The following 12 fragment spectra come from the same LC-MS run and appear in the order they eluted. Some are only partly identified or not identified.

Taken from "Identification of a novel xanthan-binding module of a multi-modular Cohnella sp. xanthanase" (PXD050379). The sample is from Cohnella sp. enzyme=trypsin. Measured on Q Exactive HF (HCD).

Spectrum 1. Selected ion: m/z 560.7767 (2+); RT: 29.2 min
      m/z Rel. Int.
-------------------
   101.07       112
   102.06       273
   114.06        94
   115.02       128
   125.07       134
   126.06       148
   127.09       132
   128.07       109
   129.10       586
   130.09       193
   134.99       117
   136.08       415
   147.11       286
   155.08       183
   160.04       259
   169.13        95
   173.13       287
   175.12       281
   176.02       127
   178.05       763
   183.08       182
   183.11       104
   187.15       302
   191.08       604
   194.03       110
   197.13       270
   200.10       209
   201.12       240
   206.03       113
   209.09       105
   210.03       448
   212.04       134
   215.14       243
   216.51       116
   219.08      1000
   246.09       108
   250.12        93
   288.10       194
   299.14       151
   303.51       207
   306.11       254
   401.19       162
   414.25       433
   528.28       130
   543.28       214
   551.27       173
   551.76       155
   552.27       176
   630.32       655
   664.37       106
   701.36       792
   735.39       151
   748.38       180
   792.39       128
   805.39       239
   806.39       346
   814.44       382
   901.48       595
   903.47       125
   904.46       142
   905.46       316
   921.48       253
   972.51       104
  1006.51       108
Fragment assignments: 175.12 -> y1 | 414.25 -> y4 | 630.32 -> y6 | 701.36 -> y7 | 814.44 -> y8 | 901.48 -> y9 | 972.51 -> y10 | 219.08 -> b2 | 306.11 -> b3 | 155.08 -> b2-CH4SO | 288.10 -> b3-H2O | 401.19 -> b4-H2O | 191.08 -> a2 | 528.28 -> prec-CH4SO++ | 551.27 -> prec-H2O++ | 551.76 -> prec-NH3++ | 102.06 -> Imm-E | 552.27 -> prec-NH3++ iso1
Sequences that fit: {"M[Oxidation]ASLASEPAAR via the M+1 peak": "99%"}

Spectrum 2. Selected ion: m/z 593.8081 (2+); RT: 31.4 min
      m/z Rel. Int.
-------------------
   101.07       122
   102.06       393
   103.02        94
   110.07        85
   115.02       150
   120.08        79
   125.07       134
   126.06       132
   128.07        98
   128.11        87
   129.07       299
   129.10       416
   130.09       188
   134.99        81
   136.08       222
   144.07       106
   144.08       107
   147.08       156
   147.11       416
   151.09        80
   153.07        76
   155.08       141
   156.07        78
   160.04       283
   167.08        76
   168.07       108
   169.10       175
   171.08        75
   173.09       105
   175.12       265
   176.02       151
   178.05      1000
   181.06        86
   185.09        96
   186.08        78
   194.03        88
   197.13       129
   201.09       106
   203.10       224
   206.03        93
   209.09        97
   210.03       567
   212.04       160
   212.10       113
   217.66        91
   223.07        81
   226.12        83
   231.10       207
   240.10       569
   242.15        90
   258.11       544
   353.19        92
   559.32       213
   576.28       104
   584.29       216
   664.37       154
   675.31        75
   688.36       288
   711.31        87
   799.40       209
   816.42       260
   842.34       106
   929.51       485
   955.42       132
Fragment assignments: 147.11 -> y1 | 559.32 -> y5 | 688.36 -> y6 | 816.42 -> y7 | 929.51 -> y8 | 258.11 -> b2 | 129.10 -> y1-H2O | 130.09 -> y1-NH3 | 799.40 -> y7-NH3 | 240.10 -> b2-H2O | 353.19 -> b3-H2O | 102.06 -> a1 | 101.07 -> Imm-Q
Sequences that fit: {"[Acetyl]-SQLQEGQNIK": "85%"}

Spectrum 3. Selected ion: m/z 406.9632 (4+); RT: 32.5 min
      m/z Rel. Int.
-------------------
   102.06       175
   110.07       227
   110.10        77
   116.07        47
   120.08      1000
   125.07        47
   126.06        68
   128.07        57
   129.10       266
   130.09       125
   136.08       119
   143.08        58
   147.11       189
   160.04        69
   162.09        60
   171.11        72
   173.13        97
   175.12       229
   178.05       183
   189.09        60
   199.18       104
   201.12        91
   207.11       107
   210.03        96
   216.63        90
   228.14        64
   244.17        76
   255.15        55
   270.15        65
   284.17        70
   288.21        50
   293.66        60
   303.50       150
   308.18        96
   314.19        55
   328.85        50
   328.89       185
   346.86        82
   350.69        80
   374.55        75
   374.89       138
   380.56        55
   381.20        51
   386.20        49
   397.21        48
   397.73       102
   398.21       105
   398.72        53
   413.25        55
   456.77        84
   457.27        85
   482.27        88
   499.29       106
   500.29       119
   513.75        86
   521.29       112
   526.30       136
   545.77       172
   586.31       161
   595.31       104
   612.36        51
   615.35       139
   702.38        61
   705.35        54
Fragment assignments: 175.12 -> y1 | 288.21 -> y2 | 615.35 -> y5 | 308.18 -> y5++ | 702.38 -> y6 | 545.77 -> y10++ | 595.31 -> y11++ | 397.21 -> y11+++ | 500.29 -> y4-H2O | 586.31 -> y11-H2O++ | 207.11 -> a2 | 102.06 -> Imm-E | 110.07 -> Imm-H | 120.08 -> Imm-F
Sequences that fit: {"FSTVVHGGHSPETLR via the M+1 peak": "80%"}

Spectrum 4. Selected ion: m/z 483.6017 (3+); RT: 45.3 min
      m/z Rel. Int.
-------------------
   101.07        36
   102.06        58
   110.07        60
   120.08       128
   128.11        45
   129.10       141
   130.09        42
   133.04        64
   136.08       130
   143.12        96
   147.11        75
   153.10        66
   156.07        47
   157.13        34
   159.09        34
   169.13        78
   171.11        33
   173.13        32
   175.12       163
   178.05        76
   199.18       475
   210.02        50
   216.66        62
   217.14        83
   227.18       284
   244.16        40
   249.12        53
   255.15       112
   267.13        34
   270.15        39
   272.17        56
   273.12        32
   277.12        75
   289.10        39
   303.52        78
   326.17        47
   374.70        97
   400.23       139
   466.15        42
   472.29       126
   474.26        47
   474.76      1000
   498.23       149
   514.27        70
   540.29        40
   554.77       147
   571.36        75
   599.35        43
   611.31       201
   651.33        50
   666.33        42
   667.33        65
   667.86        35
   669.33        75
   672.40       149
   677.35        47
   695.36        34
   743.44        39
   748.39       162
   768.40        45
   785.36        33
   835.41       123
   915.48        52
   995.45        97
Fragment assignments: 175.12 -> y1 | 400.23 -> y4 | 514.27 -> y5 | 651.33 -> y6 | 326.17 -> y6++ | 748.39 -> y7 | 374.70 -> y7++ | 835.41 -> y8 | 995.45 -> y9 | 498.23 -> y9++ | 554.77 -> y10++ | 611.31 -> y11++ | 667.86 -> y12++ | 227.18 -> b2 | 249.12 -> y5-NH3++ | 199.18 -> a2 | 110.07 -> Imm-H | 133.04 -> Imm-C(cam)
Sequences that fit: {"LLLLC[Carbamidomethyl]SPHNPAGR via the M+1 peak": "99%"}

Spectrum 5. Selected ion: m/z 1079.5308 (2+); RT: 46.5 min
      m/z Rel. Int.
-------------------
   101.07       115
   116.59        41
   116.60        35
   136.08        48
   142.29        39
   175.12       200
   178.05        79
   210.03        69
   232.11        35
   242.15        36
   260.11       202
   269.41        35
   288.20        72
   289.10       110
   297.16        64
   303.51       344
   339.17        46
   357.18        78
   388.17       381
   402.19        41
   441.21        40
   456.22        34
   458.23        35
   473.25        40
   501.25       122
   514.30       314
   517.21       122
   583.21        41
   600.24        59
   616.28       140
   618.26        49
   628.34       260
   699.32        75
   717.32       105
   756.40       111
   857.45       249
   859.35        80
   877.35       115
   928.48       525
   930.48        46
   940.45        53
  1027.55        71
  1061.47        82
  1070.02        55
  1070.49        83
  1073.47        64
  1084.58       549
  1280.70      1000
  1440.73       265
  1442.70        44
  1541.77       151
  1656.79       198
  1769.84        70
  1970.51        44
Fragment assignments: 175.12 -> y1 | 288.20 -> y2 | 514.30 -> y4 | 628.34 -> y5 | 756.40 -> y6 | 857.45 -> y7 | 928.48 -> y8 | 1027.55 -> y9 | 1084.58 -> y10 | 1280.70 -> y12 | 1440.73 -> y13 | 1541.77 -> y14 | 1656.79 -> y15 | 260.11 -> b2 | 388.17 -> b3 | 501.25 -> b4 | 616.28 -> b5 | 717.32 -> b6 | 877.35 -> b7 | 1073.47 -> b9 | 940.45 -> y17-H2O++ | 699.32 -> b6-H2O | 859.35 -> b7-H2O | 232.11 -> a2 | 473.25 -> a4 | 1070.02 -> prec-H2O++ | 242.15 -> internal-QL | 289.10 -> internal-C[Carbamidomethyl]Q | 357.18 -> internal-QLD | 441.21 -> internal-TQNP | 458.23 -> internal-QLDT | 517.21 -> internal-C[Carbamidomethyl]QLD | 101.07 -> Imm-Q
Sequences that fit: {"VC[Carbamidomethyl]QLDTC[Carbamidomethyl]PVGVATQNPELR via the M+1 peak": "99%"}

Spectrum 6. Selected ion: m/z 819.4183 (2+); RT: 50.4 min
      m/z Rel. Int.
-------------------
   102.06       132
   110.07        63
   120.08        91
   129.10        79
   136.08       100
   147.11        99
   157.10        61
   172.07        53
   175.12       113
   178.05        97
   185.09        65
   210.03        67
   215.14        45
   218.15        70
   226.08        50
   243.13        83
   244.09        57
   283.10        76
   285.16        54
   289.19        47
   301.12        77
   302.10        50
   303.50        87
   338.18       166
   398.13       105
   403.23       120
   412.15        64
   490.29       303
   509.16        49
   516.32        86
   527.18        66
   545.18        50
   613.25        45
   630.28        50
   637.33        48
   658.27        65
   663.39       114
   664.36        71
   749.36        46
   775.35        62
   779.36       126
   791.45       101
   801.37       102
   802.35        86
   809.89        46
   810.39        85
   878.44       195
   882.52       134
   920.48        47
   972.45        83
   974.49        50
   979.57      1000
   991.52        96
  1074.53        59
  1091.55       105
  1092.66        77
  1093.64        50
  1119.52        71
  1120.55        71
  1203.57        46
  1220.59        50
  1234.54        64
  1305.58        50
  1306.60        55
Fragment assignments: 175.12 -> y1 | 882.52 -> y8 | 979.57 -> y9 | 490.29 -> y9++ | 1092.66 -> y10 | 244.09 -> b2 | 301.12 -> b3 | 545.18 -> b5 | 658.27 -> b6 | 226.08 -> b2-H2O | 283.10 -> b3-H2O | 398.13 -> b4-H2O | 527.18 -> b5-H2O | 102.06 -> a1 | 302.10 -> internal-GDE
Sequences that fit: {"ENGDELPPGVNQLVR via the M+1 peak": "90%"}

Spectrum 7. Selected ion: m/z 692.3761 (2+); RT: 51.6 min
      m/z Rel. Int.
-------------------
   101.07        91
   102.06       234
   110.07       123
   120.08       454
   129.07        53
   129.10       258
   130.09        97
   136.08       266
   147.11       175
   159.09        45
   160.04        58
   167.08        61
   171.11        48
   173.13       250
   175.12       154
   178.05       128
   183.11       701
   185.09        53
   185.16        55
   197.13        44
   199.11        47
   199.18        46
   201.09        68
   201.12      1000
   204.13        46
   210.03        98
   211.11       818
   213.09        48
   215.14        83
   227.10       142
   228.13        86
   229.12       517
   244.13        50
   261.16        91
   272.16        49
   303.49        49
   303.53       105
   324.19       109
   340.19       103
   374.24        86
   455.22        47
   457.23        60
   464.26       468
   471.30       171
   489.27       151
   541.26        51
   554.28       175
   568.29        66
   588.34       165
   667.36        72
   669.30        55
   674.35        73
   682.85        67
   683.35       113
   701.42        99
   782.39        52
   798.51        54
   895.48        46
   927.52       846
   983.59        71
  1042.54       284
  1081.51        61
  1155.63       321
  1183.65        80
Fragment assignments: 147.11 -> y1 | 261.16 -> y2 | 374.24 -> y3 | 489.27 -> y4 | 588.34 -> y5 | 701.42 -> y6 | 927.52 -> y8 | 464.26 -> y8++ | 1042.54 -> y9 | 1155.63 -> y10 | 229.12 -> b2 | 457.23 -> b4 | 554.28 -> b5 | 895.48 -> b8 | 129.10 -> y1-H2O | 130.09 -> y1-NH3 | 244.13 -> y2-NH3 | 211.11 -> b2-H2O | 324.19 -> b3-H2O | 102.06 -> a1 | 201.12 -> a2 | 185.09 -> internal-DP-CO | 199.11 -> internal-PE-CO | 213.09 -> internal-DP | 227.10 -> internal-PE | 228.13 -> internal-IN | 340.19 -> internal-PEL | 455.22 -> internal-LDPE
Sequences that fit: {"[Formyl]-TVLDPELVDINK": "80%"}

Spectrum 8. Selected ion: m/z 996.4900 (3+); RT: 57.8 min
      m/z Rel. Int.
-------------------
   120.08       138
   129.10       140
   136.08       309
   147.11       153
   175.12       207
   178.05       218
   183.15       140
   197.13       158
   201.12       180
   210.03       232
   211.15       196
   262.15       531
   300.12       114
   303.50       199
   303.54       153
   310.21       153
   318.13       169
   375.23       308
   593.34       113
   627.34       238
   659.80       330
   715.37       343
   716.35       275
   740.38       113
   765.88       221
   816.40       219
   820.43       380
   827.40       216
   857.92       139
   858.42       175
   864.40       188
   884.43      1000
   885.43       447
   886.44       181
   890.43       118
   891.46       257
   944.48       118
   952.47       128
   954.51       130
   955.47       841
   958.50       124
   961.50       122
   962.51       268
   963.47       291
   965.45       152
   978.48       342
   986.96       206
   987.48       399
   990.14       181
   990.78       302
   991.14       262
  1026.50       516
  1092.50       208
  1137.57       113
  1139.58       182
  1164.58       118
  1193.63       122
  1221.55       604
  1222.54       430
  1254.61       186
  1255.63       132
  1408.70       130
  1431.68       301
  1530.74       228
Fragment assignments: 175.12 -> y1 | 262.15 -> y2 | 375.23 -> y3 | 593.34 -> y5 | 740.38 -> y6 | 827.40 -> y7 | 884.43 -> y8 | 955.47 -> y9 | 1026.50 -> y10 | 1139.58 -> y11 | 1254.61 -> y12 | 864.40 -> b7 | 963.47 -> b8 | 1092.50 -> b9 | 1221.55 -> b10 | 659.80 -> b11++ | 1431.68 -> b12 | 716.35 -> b12++ | 1530.74 -> b13 | 765.88 -> b13++ | 816.40 -> b14++ | 820.43 -> y8-CH4SO | 891.46 -> y9-CH4SO | 962.51 -> y10-CH4SO | 857.92 -> b15-H2O++ | 990.14 -> prec-H2O+++ | 183.15 -> internal-PI-CO | 201.12 -> internal-VT | 211.15 -> internal-PI | 300.12 -> internal-TTD-H2O | 310.21 -> internal-PIV | 318.13 -> internal-TTD | 627.34 -> internal-PIVTTD | 120.08 -> Imm-F | 136.08 -> Imm-Y | 858.42 -> b15-H2O++ iso1
Sequences that fit: {"YDYVSHVVEEPIVTTDLAAGSM[Oxidation]FAISR via the M+1 peak": "99%"}

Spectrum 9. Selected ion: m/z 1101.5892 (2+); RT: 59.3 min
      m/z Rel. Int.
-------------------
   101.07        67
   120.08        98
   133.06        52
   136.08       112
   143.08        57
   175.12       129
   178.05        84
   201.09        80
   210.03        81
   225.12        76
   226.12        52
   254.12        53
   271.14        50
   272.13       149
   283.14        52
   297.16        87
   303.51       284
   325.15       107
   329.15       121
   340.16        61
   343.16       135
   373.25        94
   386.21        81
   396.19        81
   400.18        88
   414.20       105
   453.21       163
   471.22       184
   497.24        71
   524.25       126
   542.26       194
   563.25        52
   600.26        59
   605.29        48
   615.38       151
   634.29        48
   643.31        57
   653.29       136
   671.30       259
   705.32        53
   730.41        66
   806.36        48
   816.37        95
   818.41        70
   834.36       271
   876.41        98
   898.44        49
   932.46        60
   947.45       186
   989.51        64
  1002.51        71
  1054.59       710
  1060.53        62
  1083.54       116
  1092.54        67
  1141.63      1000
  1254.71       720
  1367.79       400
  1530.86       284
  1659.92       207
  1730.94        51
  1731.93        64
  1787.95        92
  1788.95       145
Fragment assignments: 175.12 -> y1 | 373.25 -> y3 | 615.38 -> y5 | 730.41 -> y6 | 1054.59 -> y9 | 1141.63 -> y10 | 1254.71 -> y11 | 1367.79 -> y12 | 1530.86 -> y13 | 1659.92 -> y14 | 1730.94 -> y15 | 1787.95 -> y16 | 201.09 -> b2 | 272.13 -> b3 | 343.16 -> b4 | 414.20 -> b5 | 471.22 -> b6 | 542.26 -> b7 | 671.30 -> b8 | 834.36 -> b9 | 947.45 -> b10 | 1060.53 -> b11 | 254.12 -> b3-H2O | 325.15 -> b4-H2O | 396.19 -> b5-H2O | 453.21 -> b6-H2O | 524.25 -> b7-H2O | 653.29 -> b8-H2O | 816.37 -> b9-H2O | 643.31 -> a8 | 143.08 -> internal-AA | 271.14 -> internal-AAAG | 329.15 -> internal-AGAE | 136.08 -> Imm-Y | 1731.93 -> y15 iso1 | 1788.95 -> y16 iso1
Sequences that fit: {"EAAAAGAEYIISPNLDLEVVR via the M+1 peak": "99%"}

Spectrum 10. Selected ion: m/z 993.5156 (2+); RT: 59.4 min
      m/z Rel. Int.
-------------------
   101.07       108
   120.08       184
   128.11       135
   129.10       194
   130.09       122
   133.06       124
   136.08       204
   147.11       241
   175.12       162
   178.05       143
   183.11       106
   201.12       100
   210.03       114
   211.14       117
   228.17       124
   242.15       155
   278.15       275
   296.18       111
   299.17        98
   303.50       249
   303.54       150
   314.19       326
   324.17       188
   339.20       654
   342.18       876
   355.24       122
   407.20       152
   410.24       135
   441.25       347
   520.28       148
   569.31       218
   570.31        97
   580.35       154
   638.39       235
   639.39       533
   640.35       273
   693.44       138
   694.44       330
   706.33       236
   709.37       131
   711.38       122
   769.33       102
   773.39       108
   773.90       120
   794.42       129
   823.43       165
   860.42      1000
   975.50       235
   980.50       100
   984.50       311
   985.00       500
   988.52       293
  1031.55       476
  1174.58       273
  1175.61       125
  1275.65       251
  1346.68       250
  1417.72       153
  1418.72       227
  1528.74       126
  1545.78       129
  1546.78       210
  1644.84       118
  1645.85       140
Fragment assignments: 147.11 -> y1 | 278.15 -> y2 | 407.20 -> y3 | 520.28 -> y4 | 860.42 -> y8 | 988.52 -> y9 | 1174.58 -> y10 | 1275.65 -> y11 | 1346.68 -> y12 | 1417.72 -> y13 | 709.37 -> y13++ | 1545.78 -> y14 | 773.39 -> y14++ | 1644.84 -> y15 | 342.18 -> b2 | 441.25 -> b3 | 569.31 -> b4 | 640.35 -> b5 | 711.38 -> b6 | 129.10 -> y1-H2O | 130.09 -> y1-NH3 | 1528.74 -> y14-NH3 | 324.17 -> b2-H2O | 794.42 -> b7-H2O | 980.50 -> b8-H2O | 128.11 -> a1 | 314.19 -> a2 | 984.50 -> prec-H2O++ | 985.00 -> prec-NH3++ | 299.17 -> internal-VQA | 101.07 -> Imm-Q | 1418.72 -> y13 iso1 | 1546.78 -> y14 iso1 | 1645.85 -> y15 iso1
Sequences that fit: {"[Acetyl]-IWVQAATWKPGADIEMK": "85%"}

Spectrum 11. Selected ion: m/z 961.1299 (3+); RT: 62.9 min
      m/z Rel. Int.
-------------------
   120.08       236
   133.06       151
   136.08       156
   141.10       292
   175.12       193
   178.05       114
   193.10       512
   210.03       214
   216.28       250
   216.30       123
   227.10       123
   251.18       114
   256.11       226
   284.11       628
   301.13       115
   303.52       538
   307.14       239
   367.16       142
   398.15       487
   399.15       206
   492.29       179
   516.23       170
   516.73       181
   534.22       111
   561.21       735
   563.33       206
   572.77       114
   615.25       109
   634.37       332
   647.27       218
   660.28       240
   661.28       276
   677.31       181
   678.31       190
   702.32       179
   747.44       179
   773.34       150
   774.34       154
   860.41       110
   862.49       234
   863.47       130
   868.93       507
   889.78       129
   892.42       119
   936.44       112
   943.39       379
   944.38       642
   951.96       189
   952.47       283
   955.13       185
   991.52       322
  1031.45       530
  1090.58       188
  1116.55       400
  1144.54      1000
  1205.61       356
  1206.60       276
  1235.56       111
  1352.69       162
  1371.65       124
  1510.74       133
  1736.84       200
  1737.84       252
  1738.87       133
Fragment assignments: 175.12 -> y1 | 492.29 -> y4 | 563.33 -> y5 | 634.37 -> y6 | 747.44 -> y7 | 862.49 -> y8 | 991.52 -> y9 | 1090.58 -> y10 | 1205.61 -> y11 | 1352.69 -> y12 | 1510.74 -> y14 | 1736.84 -> y16 | 868.93 -> y16++ | 702.32 -> b6 | 773.34 -> b7 | 1031.45 -> b10 | 516.23 -> b10++ | 1144.54 -> b11 | 572.77 -> b11++ | 860.41 -> y16-NH3++ | 677.31 -> b13-NH3++ | 936.44 -> b18-H2O++ | 1116.55 -> a11 | 955.13 -> prec-NH3+++ | 647.27 -> internal-PEGTFD | 120.08 -> Imm-F | 516.73 -> b10++ iso1 | 1737.84 -> y16 iso1
Sequences that fit: {"FADRPDASGNIPEGTFDVEDLAAGFIR via the M+1 peak": "99%"}

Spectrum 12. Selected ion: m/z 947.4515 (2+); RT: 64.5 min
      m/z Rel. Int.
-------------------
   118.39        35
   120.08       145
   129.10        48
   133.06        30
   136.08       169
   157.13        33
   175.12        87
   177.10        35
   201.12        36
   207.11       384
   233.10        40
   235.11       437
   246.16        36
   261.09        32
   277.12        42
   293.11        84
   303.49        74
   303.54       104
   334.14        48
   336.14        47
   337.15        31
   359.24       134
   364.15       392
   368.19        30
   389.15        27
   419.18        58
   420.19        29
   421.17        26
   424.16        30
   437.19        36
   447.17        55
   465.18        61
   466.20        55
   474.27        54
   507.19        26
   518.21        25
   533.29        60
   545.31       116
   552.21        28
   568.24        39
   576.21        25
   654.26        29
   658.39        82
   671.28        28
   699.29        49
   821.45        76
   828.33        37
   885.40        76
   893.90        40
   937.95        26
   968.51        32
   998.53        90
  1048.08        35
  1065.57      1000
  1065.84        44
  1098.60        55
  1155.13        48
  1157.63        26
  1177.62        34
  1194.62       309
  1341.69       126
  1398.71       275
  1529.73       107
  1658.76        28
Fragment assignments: 175.12 -> y1 | 246.16 -> y2 | 359.24 -> y3 | 474.27 -> y4 | 545.31 -> y5 | 658.39 -> y6 | 821.45 -> y7 | 968.51 -> y8 | 1065.57 -> y9 | 533.29 -> y9++ | 1194.62 -> y10 | 1341.69 -> y11 | 1398.71 -> y12 | 1529.73 -> y13 | 235.11 -> b2 | 364.15 -> b3 | 552.21 -> b5 | 699.29 -> b6 | 828.33 -> b7 | 207.11 -> a2 | 671.28 -> a6 | 937.95 -> prec-H2O++ | 233.10 -> internal-EM-CO | 261.09 -> internal-EM | 277.12 -> internal-FE | 293.11 -> internal-YE | 334.14 -> internal-GFE | 336.14 -> internal-MGF | 424.16 -> internal-YEM | 465.18 -> internal-EMGF | 120.08 -> Imm-F | 136.08 -> Imm-Y
Sequences that fit: {"AYEMGFEPFYIADLAR via the M+1 peak": "99%"}